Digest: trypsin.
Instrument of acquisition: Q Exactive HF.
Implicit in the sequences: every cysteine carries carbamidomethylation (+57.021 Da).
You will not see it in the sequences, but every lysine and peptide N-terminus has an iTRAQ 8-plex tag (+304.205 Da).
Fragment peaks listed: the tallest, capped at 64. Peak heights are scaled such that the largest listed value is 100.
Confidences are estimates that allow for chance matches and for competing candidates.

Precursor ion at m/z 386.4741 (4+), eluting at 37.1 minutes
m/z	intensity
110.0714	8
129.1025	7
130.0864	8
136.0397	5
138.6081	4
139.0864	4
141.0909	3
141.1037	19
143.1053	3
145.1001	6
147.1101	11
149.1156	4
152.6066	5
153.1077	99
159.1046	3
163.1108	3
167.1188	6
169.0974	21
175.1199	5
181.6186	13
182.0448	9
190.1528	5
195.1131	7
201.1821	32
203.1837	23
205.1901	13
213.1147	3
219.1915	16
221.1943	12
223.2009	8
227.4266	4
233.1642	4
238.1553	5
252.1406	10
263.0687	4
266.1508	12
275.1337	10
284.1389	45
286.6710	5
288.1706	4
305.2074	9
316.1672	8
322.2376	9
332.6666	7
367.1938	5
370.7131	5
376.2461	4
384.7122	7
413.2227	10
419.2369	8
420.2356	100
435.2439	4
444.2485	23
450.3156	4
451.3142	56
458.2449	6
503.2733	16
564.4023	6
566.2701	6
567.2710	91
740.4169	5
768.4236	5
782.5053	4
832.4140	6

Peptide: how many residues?
8 amino acid residues.

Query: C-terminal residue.
Lysine [K].

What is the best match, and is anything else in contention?
* DM(ox)PPAFIK, very strong

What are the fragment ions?
int PPA: 266.1508
b1: 420.2356
y1: 451.3142
b2-CH4SO: 503.2733
y2: 564.4023
b2: 567.2710
y4: 782.5053
b5: 832.4140

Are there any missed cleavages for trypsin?
Zero.